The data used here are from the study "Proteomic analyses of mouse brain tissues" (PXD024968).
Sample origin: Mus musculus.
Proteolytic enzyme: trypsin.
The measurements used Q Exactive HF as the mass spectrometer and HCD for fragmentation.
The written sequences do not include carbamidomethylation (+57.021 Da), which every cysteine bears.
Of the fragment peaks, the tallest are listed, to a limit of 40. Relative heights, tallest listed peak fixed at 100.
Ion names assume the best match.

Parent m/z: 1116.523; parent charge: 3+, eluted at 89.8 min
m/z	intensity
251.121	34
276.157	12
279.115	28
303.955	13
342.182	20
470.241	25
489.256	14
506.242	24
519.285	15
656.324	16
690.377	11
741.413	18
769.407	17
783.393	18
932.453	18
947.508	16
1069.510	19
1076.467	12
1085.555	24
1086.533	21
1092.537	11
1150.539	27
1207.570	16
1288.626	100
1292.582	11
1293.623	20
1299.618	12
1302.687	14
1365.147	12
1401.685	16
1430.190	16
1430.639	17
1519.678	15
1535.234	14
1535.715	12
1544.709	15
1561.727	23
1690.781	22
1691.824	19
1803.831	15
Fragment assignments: 276.157 [y2 +EK], 506.242 [y4 +TE], 690.377 [y6 +AL], 947.508 [y8 +KE], 1288.626 [y11 +PED], 1401.685 [y12 +L], 1561.727 [y13 +C], 1690.781 [y14 +E], 1150.539 [y19^2+], 1535.234 [y25^2+], 279.115 [b2 +FM], 489.256 [b4 +PI], 1544.709 [b12], 1365.147 [b22^2+], 251.121 [a2]
Leading candidate: FMPIMQ(deam)WLYFDALECLPEDKEALTEEK
Confidence in the match: 70%
Alternative assignments: FMPIMQWLYFDALECLPEDKEALTEEK via the M+1 peak [10%]
Deamidation and a 13C precursor both add about 1 Da.
Precursor neutral mass: 3346.547 Da